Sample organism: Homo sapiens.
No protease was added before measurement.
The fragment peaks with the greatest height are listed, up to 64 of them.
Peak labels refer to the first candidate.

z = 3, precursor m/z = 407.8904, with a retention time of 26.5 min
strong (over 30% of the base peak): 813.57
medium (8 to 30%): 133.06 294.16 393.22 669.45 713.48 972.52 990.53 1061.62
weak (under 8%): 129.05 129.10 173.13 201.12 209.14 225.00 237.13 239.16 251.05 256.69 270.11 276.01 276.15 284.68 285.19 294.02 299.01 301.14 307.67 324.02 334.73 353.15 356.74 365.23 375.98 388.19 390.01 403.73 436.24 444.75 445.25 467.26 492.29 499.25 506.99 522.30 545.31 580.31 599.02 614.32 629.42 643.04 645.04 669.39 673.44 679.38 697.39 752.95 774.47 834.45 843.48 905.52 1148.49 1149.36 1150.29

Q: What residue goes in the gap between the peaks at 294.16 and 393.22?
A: Measured gap 99.06 versus residue mass 99.07: a match to valine (V).

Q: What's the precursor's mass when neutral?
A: Using (m/z − 1.00728) × 3, the mass is 1220.649 Da.

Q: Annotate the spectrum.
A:
133.06	y1 +N
294.16	b3 +GVH
393.22	b4 +V
492.29	b5 +V
774.47	b8 +KPG
445.25	b9++ +D
990.53	b10 +T
545.31	b11++ +V
276.15	b3-H2O
436.24	b9-H2O++
972.52	b10-H2O
129.10	a2
365.23	a4
270.11	PGD internal

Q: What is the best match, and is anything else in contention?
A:
1. GVHVVKPGDTVN	99%